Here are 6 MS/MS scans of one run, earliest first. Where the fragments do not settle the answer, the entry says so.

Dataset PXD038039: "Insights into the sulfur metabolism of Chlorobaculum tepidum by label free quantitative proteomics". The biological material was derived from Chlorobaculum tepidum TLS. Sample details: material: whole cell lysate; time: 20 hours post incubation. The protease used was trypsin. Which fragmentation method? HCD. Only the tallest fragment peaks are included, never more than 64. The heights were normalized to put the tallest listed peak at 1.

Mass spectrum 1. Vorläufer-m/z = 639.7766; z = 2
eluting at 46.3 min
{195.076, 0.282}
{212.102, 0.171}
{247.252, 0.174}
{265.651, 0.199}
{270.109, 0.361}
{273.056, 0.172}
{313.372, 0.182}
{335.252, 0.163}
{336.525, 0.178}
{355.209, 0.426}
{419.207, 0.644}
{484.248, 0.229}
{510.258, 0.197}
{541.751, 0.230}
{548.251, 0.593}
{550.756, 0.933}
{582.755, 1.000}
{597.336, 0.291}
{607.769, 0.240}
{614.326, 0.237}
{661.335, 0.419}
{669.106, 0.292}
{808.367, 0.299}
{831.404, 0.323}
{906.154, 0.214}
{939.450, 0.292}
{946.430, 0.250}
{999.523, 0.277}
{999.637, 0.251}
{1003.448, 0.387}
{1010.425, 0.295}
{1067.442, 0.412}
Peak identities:
419.207: y3
548.251: y4
661.335: y5
808.367: y6
1010.425: y8
1067.442: y9
582.755: y10^2
212.102: b2
355.209: y3-CH4SO
484.248: y4-CH4SO
597.336: y5-CH4SO
831.404: y7-CH4SO
946.430: y8-CH4SO
1003.448: y9-CH4SO
550.756: y10-CH4SO^2
195.076: b2-NH3
270.109: PGD internal
First choice: NPGDSM[Oxidation]IEPM[Oxidation]R (high)

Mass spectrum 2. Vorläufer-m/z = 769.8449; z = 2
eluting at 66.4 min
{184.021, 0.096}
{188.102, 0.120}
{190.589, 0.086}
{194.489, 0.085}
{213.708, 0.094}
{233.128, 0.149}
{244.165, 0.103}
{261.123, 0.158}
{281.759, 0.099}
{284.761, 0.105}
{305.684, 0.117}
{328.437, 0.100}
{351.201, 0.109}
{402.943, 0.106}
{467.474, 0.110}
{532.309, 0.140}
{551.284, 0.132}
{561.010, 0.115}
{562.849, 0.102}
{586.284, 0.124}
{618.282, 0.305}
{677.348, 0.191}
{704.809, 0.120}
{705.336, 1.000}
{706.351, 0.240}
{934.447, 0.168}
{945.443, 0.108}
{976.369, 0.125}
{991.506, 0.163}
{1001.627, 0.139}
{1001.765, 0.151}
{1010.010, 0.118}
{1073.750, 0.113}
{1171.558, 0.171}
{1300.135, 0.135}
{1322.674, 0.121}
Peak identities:
532.309: y5
934.447: y9
618.282: y12^2
1171.558: y12-CH4SO
586.284: y12-CH4SO^2
First choice: TAMPGM[Oxidation]SAEDSANLK (low)

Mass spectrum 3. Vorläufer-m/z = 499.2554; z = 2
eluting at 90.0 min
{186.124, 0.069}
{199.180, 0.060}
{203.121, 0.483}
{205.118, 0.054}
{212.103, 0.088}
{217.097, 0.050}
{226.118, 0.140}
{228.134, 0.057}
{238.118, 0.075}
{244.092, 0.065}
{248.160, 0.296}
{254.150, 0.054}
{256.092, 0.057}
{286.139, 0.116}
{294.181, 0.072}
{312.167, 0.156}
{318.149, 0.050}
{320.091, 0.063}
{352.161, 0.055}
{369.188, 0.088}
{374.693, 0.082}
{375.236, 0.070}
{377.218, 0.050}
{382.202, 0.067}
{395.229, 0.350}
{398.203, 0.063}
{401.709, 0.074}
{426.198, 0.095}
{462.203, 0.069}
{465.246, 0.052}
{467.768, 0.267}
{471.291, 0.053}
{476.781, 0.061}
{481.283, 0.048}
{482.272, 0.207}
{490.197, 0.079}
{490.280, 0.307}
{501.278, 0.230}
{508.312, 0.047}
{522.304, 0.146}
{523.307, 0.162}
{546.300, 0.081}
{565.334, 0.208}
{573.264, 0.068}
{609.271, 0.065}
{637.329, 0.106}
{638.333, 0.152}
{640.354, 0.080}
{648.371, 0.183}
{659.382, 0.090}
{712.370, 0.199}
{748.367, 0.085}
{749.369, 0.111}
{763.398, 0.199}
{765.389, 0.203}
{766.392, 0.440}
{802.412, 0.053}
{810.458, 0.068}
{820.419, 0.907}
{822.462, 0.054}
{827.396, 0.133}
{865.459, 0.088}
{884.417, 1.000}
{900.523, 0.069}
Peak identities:
248.160: y2
395.229: y3
508.312: y4
565.334: y5
712.370: y6
827.396: y7
884.417: y8
286.139: b3
490.197: b5
377.218: y3-H2O
648.371: y6-CH4SO
763.398: y7-CH4SO
820.419: y8-CH4SO
426.198: b5-CH4SO
462.203: a5
318.149: M[Oxidation]GL internal
320.091: GDM[Oxidation] internal
First choice: IGDM[Oxidation]GLFTK (high)
Apparently also in the isolation window: MVQDFSLR, 2+, precursor 498.25. Ions: y3 375.236, y4 522.304, y5 637.329, y6 765.389

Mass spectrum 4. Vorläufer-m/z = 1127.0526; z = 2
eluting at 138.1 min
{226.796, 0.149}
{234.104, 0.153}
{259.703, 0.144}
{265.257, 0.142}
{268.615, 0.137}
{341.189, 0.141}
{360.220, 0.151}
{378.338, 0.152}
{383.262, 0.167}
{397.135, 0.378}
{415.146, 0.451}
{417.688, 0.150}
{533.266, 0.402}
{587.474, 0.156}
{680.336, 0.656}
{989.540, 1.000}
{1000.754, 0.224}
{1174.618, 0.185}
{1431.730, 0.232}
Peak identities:
533.266: y6
680.336: y7
989.540: y10
1174.618: y12
1431.730: y14
415.146: b4-H2O
First choice: DDTTLYLEQGQPLVFGANGSK (fairly high)

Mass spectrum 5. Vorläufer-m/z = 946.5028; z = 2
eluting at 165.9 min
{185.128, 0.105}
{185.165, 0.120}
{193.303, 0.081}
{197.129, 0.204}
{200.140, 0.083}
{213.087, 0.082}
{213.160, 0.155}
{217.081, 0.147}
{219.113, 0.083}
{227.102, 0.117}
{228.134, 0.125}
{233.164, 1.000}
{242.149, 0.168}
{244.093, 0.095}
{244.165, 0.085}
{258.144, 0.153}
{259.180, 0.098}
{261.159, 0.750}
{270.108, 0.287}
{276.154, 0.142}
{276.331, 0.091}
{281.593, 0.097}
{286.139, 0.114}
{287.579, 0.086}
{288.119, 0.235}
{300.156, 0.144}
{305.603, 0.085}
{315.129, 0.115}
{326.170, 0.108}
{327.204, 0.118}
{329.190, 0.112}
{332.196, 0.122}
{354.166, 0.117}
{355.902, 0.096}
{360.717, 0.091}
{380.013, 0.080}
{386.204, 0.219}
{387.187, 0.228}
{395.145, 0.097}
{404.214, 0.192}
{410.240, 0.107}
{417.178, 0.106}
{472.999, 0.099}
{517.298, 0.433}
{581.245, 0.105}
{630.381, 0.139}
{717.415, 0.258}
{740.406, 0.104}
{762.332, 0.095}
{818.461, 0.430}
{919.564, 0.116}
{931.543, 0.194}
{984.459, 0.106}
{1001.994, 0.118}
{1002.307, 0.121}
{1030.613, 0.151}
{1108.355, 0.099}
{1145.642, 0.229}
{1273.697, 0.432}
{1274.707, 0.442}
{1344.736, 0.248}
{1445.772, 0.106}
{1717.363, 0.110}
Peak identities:
276.154: y2
404.214: y3
517.298: y4
630.381: y5
717.415: y6
818.461: y7
931.543: y8
1030.613: y9
1145.642: y10
1273.697: y12
1344.736: y13
1445.772: y14
261.159: b2
332.196: b3
258.144: y2-H2O
386.204: y3-H2O
387.187: y3-NH3
233.164: a2
185.128: LA internal
185.165: VI-CO internal
213.160: VI internal
217.081: DT internal
242.149: IQ internal
244.093: GAD internal
270.108: ADT-H2O internal
286.139: ADV internal
288.119: ADT internal
300.156: LAD internal
315.129: AGAD internal
1274.707: y12 isotope
First choice: FLADTAGADVITSIIQEK (high)

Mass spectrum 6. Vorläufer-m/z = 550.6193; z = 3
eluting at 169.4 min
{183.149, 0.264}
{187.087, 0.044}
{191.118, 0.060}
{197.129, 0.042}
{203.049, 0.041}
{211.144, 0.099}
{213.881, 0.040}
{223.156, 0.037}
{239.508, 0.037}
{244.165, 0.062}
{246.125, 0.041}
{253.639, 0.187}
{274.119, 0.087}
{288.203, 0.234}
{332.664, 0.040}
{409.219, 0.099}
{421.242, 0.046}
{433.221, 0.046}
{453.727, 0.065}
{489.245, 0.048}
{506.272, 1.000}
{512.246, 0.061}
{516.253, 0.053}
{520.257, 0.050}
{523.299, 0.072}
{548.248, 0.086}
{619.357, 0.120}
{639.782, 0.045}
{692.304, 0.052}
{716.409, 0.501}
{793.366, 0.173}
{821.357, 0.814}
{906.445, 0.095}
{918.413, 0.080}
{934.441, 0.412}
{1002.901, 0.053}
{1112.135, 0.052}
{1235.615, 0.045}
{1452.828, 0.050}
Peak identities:
409.219: y3
506.272: y4
253.639: y4^2
619.357: y5
716.409: y6
421.242: y10^3
274.119: b2
821.357: b6
934.441: b7
516.253: b8^2
489.245: y4-NH3
246.125: a2
793.366: a6
906.445: a7
183.149: IP-CO internal
211.144: IP internal
433.221: RFE internal
548.248: DRFE internal
First choice: SWDRFEIPLPFSR (high)